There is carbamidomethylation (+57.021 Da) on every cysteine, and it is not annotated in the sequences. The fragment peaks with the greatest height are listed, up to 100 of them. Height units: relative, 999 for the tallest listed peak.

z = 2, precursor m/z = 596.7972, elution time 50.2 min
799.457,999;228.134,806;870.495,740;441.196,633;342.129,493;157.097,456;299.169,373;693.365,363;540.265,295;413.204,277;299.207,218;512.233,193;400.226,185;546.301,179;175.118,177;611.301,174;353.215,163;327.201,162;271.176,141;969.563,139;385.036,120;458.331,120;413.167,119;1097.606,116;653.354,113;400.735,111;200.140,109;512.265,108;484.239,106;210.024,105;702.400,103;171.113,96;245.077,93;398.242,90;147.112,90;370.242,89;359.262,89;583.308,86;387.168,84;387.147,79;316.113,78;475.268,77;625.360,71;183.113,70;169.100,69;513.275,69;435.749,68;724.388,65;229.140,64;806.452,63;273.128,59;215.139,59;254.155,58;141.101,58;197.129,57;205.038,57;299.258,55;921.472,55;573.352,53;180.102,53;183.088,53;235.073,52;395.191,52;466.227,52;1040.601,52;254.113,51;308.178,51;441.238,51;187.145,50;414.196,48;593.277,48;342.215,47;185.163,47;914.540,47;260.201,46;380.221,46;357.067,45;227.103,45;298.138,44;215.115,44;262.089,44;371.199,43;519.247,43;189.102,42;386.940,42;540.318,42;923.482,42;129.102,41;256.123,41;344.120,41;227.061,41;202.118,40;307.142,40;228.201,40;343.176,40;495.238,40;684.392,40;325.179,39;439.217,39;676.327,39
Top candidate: AAEDLFASNVR
Estimated probability: 0.90
Error: -7.2 ppm
Cleavages seen: 6 of 10
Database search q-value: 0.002
Species: Chlamydomonas reinhardtii
Residues the ladder does not order: A1-E3, S8-V10
Fragment annotation: 175.118 y1; 475.268 y4; 546.301 y5; 693.365 y6; 806.452 y7; 921.472 y8; 387.147 b4; 371.199 y3-NH3; 254.113 b3-H2O

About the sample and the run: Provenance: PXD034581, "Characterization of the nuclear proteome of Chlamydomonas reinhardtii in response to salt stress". The sample was obtained from Chlamydomonas reinhardtii. Conditions of this sample: strain: CC-503 cw92 mt+; material: cells; extract: nuclear proteins; medium: TAP medium; time: 24 h. Proteolysis was carried out with trypsin. Instrument of acquisition: maXis.